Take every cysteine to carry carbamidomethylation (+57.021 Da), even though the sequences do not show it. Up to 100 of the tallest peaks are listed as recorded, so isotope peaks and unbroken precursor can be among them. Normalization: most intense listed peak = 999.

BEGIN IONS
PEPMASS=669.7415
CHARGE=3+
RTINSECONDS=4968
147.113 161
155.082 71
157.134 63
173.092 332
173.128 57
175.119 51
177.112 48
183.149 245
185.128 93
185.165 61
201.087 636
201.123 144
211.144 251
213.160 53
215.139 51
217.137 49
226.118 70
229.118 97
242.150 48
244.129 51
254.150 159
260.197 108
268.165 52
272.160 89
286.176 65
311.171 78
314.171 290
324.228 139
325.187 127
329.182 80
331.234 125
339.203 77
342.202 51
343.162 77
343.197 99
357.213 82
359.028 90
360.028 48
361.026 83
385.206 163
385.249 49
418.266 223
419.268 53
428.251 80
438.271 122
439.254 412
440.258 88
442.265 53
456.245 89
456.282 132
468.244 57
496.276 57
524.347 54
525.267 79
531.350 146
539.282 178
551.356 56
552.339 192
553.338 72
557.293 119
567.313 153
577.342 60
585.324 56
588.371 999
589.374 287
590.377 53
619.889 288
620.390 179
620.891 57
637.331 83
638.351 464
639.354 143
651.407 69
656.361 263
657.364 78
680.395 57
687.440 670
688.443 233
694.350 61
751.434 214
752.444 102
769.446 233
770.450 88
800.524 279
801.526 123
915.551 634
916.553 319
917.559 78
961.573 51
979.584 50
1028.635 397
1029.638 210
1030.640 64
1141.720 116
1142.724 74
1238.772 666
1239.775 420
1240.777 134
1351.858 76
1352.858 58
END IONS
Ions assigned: 147.113 is y1 +K, 260.197 is y2 +L, 331.234 is y3 +A, 418.266 is y4 +S, 531.350 is y5 +L, 588.371 is y6 +G, 687.440 is y7 +V, 800.524 is y8 +L, 915.551 is y9 +D, 1028.635 is y10 +L, 1141.720 is y11 +L, 1238.772 is y12 +P, 619.889 is y12^2+, 1351.858 is y13 +L, 201.087 is b2 +AE, 314.171 is b3 +I, 385.206 is b4 +A, 456.245 is b5 +A, 557.293 is b6 +T, 656.361 is b7 +V, 769.446 is b8 +L, 979.584 is b10 +PL, 201.123 is y4-NH3^2+, 539.282 is b6-H2O, 638.351 is b7-H2O, 751.434 is b8-H2O, 961.573 is b10-H2O, 173.092 is a2, 286.176 is a3, 357.213 is a4, 428.251 is a5, 157.134 is internal IA-CO, 183.149 is internal LP-CO, 185.128 is internal IA, 185.165 is internal VL-CO, 211.144 is internal LP, 213.160 is internal VL, 226.118 is internal AAT-H2O, 229.118 is internal LD, 244.129 is internal AAT, 254.150 is internal ATV-H2O, 272.160 is internal ATV, 324.228 is internal LPL, 329.182 is internal GLSA, 342.202 is internal LLD, 343.197 is internal AATV, 439.254 is internal PLLD, 552.339 is internal PLLDL, 651.407 is internal PLLDLV, 419.268 is y4 M+1, 440.258 is internal PLLD M+1, 553.338 is internal PLLDL M+1, 589.374 is y6 M+1, 590.377 is y6 M+2, 620.390 is y12^2+ M+1, 620.891 is y12^2+ M+2, 639.354 is b7-H2O M+1, 657.364 is b7 M+1, 688.443 is y7 M+1, 752.444 is b8-H2O M+1, 770.450 is b8 M+1, 801.526 is y8 M+1, 916.553 is y9 M+1, 917.559 is y9 M+2, 1029.638 is y10 M+1, 1030.640 is y10 M+2, 1142.724 is y11 M+1, 1239.775 is y12 M+1, 1240.777 is y12 M+2, 1352.858 is y13 M+1
Assignment: AEIAATVLPLLDLVGLSALK
Chance of being right: 0.99
Mods: none; Formula: C93H163N21O27; Backbone bonds with an ion: 18 of 19; Source protein: Methionine import ATP-binding protein MetN (metN, Q0KDG3); Residues: 115-134; Protein's organism: Cupriavidus necator

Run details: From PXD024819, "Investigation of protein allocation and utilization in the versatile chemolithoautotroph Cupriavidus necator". The biological material was derived from Cupriavidus necator H16. The sample: strain: H16 (DSM 428); genome: GCA_000009285.2; material: whole cells; setting: chemostat steady state; medium: minimal medium, ammonium limitation (fructose carbon source); dilution rate: 0.20 per hour. Enzyme: trypsin. The spectra come from Q Exactive HF, and fragmentation was by HCD.